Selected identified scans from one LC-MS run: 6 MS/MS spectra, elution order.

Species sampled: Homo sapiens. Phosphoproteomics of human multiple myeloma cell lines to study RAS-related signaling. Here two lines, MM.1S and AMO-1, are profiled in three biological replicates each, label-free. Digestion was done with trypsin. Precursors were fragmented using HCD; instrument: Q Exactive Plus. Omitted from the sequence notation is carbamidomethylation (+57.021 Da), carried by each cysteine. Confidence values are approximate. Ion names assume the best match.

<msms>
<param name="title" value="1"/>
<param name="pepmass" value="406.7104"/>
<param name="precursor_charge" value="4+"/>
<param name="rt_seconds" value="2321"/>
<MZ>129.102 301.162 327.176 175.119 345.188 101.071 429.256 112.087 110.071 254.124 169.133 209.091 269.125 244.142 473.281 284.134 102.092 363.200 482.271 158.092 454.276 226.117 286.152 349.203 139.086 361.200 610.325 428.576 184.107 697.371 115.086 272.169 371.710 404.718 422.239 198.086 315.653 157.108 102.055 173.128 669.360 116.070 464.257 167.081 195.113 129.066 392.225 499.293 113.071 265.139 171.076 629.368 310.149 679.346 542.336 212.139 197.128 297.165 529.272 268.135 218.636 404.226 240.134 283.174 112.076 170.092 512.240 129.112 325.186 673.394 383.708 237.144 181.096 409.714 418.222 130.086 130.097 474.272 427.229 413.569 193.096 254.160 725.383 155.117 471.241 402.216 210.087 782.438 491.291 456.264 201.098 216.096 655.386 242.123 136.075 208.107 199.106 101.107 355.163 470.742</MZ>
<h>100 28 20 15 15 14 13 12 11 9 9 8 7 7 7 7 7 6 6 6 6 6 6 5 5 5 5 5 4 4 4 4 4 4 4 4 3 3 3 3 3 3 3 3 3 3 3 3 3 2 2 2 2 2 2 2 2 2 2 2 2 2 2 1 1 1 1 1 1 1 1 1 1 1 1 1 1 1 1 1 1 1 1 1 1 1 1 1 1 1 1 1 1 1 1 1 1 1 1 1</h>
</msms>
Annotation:
y1 +R 175.12
b4 529.27
b4^2 265.14
b6^2 +PV 363.20
b7^2 +Q 427.23
b8^2 +S 470.74
y1-H2O 157.11
y1-NH3 158.09
y2-H3PO4 244.14
y3-H3PO4 345.19
y4-H3PO4 473.28
y4-H3PO4^2 237.14
y6-H3PO4 673.39
y9-H3PO4^2 499.29
b2-H2O 226.12
b3-H2O 355.16
b4-NH3 512.24
b7-H2O^2 418.22
imm(Q) 101.07
imm(K) 101.11
imm(E) 102.06
imm(R-NH3) 112.09
imm(R) 129.11
b8^2 13C 471.24
Sequences that fit:
* DKERPVQSLKTS[+79.9663]R	good
* DKERPVQSLKT[+79.9663]SR	speculative
The site of the modification is ambiguous.
Modifications: phosphorylation on S12
Monoisotopic mass: 1622.8141 Da
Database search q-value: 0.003
Neutral mass: 1622.812 Da

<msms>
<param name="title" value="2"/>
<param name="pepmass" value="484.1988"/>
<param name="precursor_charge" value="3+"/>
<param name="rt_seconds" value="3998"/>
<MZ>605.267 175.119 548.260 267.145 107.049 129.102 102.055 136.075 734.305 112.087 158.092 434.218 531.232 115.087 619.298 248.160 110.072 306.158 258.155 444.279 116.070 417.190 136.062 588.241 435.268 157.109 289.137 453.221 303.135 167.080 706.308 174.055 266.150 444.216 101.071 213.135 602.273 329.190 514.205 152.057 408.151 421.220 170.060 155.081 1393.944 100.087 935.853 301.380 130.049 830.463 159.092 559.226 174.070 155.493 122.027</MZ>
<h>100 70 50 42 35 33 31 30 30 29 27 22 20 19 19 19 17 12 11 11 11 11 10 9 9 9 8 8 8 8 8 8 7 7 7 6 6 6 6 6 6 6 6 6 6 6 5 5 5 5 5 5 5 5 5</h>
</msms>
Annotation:
y1 +R 175.12
y2 +M 306.16
y3 +Q 434.22
y4 +N 548.26
y5 +A 619.30
b2 +RT 258.16
b3 +Y 421.22
y1-H2O 157.11
y1-NH3 158.09
y3-NH3 417.19
y4-NH3 531.23
y5-NH3 602.27
b5-H3PO4 605.27
b5-H3PO4^2 303.14
b6-H3PO4 734.31
imm(Q) 101.07
imm(E) 102.06
imm(R-NH3) 112.09
imm(Y) 136.08
Sequences that fit:
* RTYS[+79.9663]DEANQMR	firm
Modifications: phosphorylation on S4
Monoisotopic mass: 1449.5708 Da
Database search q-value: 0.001
Neutral mass: 1449.575 Da

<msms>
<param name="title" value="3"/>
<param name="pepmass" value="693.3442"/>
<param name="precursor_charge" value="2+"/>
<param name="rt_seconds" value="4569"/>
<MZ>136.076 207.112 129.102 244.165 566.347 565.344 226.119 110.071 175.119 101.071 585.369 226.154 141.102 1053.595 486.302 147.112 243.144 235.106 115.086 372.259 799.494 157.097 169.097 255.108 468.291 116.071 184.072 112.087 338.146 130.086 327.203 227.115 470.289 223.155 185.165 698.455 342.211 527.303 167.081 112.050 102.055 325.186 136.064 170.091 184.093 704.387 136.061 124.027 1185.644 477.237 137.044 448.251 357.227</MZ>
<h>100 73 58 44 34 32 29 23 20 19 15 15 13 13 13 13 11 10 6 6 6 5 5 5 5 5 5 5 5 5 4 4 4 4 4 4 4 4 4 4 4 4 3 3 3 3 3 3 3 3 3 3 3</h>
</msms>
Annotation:
y1 +K 147.11
y2 +P 244.17
y3 +K 372.26
y4 +N 486.30
y5 +V 585.37
y6 +I 698.46
y7 +T 799.49
b2 +AY 235.11
y1-H2O 129.10
y1-NH3 130.09
y2-H2O 226.15
y4-H2O 468.29
y11-H3PO4 1053.60
y11-H3PO4^2 527.30
a2 207.11
int NK 243.14
int IVN 327.20
int VNK 342.21
imm(Y) 136.08
Sequences that fit:
* AYGGS[+79.9663]ATIVNKPK	firm
Modifications: phosphorylation on S5
Monoisotopic mass: 1384.6752 Da
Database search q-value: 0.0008
Neutral mass: 1384.674 Da

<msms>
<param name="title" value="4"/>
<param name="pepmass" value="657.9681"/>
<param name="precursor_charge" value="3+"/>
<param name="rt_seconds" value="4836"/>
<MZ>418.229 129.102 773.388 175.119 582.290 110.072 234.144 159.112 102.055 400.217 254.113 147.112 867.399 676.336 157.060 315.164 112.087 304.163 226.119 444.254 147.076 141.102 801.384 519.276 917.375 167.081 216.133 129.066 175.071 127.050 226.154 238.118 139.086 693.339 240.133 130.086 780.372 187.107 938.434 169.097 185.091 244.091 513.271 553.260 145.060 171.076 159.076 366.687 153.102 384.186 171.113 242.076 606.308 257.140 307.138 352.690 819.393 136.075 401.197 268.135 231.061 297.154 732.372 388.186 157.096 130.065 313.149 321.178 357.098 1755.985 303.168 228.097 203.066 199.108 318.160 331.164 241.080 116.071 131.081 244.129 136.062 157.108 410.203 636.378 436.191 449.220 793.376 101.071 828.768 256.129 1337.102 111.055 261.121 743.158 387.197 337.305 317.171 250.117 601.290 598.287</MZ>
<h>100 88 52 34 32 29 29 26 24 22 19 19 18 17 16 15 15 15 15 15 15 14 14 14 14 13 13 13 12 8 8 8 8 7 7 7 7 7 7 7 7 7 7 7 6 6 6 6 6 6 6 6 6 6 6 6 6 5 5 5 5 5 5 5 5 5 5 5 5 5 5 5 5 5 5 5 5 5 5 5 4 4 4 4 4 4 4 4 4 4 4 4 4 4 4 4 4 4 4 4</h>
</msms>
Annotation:
y1 +K 147.11
y2 +S 234.14
y3 +S 321.18
y4 +P 418.23
y5 +T 519.28
y6 +S 606.31
y7 +S 693.34
y8 +S 780.37
y9 +S 867.40
y10 +A 938.43
y13^2 +ASV 598.29
b2 +KD 244.13
b3 +A 315.16
b5 +PT 513.27
b5^2 257.14
y1-H2O 129.10
y1-NH3 130.09
y3-H2O 303.17
y4-H2O 400.22
y4-NH3 401.20
b2-H2O 226.12
b3-H2O 297.15
b6-H3PO4 582.29
b9-H2O 917.38
a2 216.13
int PAS-H2O 238.12
int PAS 256.13
Sequences that fit:
* KDAPTS[+79.9663]PASVASSSSTPSSK	good
* KDAPTSPAS[+79.9663]VASSSSTPSSK	speculative
The site of the modification is ambiguous.
Modifications: phosphorylation on S6
Monoisotopic mass: 1970.8834 Da
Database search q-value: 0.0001
Neutral mass: 1970.882 Da

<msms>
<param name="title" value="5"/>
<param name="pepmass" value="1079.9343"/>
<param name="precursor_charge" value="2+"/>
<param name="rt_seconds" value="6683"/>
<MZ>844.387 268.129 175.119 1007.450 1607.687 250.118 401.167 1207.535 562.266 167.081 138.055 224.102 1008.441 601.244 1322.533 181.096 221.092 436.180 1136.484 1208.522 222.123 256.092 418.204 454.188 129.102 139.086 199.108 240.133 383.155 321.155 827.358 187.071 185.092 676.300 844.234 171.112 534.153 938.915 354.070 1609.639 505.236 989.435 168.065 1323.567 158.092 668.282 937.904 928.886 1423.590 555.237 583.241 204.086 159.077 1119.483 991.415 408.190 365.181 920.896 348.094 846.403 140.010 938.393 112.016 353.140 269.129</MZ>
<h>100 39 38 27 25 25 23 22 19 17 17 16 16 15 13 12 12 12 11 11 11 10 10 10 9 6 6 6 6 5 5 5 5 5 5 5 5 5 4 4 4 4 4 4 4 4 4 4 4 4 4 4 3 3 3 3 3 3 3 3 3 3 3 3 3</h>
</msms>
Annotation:
y1 +R 175.12
y4 +GAD 418.20
y5 +S 505.24
y6 +G 562.27
y7 +N 676.30
y9 +PA 844.39
y10 +Y 1007.45
y11 +E 1136.48
y12 +A 1207.54
y14 +TD 1423.59
y16 +PS 1607.69
b2 +DA 187.07
b3 +S[+79.9663] 354.07
y1-NH3 158.09
y9-NH3 827.36
y10-H2O 989.44
y11-NH3 1119.48
y19-H3PO4^2 937.90
b3-H3PO4 256.09
b4-H3PO4 353.14
b5-H3PO4 454.19
b5-H2O 534.15
a2 159.08
int PS-H2O 167.08
int PT-CO 171.11
int PT-H2O 181.10
int PS 185.09
int PT 199.11
int PSTD 401.17
int PSTDAE 601.24
Sequences that fit:
* DAS[+79.9663]PTPSTDAEYPANGSGADR	good
Modifications: phosphorylation on S3
Monoisotopic mass: 2157.8488 Da
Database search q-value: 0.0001
Neutral mass: 2157.854 Da

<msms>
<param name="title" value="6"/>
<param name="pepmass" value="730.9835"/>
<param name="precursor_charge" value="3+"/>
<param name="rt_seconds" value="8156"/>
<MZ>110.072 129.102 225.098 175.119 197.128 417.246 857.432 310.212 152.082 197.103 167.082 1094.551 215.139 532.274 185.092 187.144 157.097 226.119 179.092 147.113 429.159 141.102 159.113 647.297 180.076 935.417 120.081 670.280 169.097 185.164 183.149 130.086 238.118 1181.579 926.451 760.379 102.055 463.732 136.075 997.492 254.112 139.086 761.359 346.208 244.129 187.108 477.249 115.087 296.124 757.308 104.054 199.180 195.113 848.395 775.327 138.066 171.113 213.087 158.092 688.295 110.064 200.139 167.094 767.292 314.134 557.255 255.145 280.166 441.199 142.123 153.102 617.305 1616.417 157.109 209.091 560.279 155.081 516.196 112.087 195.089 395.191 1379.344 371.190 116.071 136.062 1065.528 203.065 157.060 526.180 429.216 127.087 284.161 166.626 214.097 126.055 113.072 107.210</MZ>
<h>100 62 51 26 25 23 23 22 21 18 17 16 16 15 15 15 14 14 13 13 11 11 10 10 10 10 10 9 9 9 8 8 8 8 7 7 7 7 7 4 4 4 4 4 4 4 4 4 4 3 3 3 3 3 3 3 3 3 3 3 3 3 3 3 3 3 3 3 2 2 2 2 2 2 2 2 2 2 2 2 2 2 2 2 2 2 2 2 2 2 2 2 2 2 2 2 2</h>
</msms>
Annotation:
y1 +R 175.12
y3 +IE 417.25
y4 +D 532.27
y5 +D 647.30
y6 +I 760.38
y7 +P 857.43
y7^2 429.22
y16^2 935.42
b2 +HS 225.10
y1-H2O 157.11
y1-NH3 158.09
y8-H3PO4 926.45
y8-H3PO4^2 463.73
y9-H3PO4 997.49
y10-H3PO4 1094.55
y11-H3PO4 1181.58
a2 197.10
int PSE-H2O 296.12
int PSE 314.13
int PSED 429.16
int PIDD 441.20
int PSEDK 557.26
int PSEDKM 688.30
imm(E) 102.06
imm(M) 104.05
imm(H) 110.07
imm(R-NH3) 112.09
Sequences that fit:
* HSPSEDKMSPAS[+79.9663]PIDDIER	firm
Modifications: phosphorylation on S12
Monoisotopic mass: 2189.9300 Da
Neutral mass: 2189.929 Da